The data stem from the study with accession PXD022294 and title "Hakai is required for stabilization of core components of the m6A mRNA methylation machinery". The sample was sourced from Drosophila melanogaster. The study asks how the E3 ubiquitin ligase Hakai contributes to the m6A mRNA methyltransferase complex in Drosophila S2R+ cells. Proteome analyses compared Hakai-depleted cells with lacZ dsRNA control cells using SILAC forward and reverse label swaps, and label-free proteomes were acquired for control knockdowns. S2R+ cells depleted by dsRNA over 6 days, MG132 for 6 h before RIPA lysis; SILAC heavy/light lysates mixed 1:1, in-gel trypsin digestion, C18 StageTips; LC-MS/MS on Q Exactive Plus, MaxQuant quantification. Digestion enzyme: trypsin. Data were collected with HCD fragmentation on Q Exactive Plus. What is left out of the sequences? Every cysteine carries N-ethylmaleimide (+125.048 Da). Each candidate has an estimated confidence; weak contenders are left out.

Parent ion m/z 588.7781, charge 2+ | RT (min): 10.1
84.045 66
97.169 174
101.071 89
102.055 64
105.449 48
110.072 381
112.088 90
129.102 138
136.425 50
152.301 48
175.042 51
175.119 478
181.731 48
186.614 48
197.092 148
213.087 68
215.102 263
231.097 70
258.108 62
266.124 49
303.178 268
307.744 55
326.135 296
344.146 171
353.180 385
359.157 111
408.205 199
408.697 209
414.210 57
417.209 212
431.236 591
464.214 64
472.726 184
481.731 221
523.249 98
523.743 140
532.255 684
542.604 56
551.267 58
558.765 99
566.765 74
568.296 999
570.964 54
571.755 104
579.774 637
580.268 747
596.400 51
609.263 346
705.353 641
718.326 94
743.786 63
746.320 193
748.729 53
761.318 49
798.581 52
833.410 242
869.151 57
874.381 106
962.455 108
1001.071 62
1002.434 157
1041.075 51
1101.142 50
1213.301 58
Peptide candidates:
1) [+42.0106]-ATEQHHQQR (confident, 99%)
PTMs: acetylation on the N-terminus; Formula: C47H73N19O17; Precursor error: -1.3 ppm; Backbone bonds with an ion: 8 of 8; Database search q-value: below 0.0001; Taxon: Drosophila melanogaster
Explained peaks: 84.05 imm E-H2O | 101.07 imm Q | 102.06 imm E | 110.07 imm H | 112.09 imm R-NH3 | 175.12 y1 | 197.09 b2-H2O | 213.09 internal-TE-H2O | 215.10 b2 | 231.10 internal-TE | 258.11 internal-EQ | 266.12 internal-QH | 303.18 y2 | 326.14 b3-H2O | 344.15 b3 | 353.18 y5^2 | 359.16 internal-TEQ | 408.70 y6-NH3^2 | 414.21 y3-NH3 | 417.21 y6^2 | 431.24 y3 | 472.73 y7-H2O^2 | 481.73 y7^2 | 523.25 y8-H2O^2 | 523.74 y8-NH3^2 | 532.26 y8^2 | 551.27 y4-NH3 | 568.30 y4 | 579.77 prec-H2O^2 | 580.27 prec-NH3^2 | 609.26 b5 | 705.35 y5 | 718.33 a6 | 746.32 b6 | 833.41 y6 | 874.38 b7 | 962.46 y7 | 1002.43 b8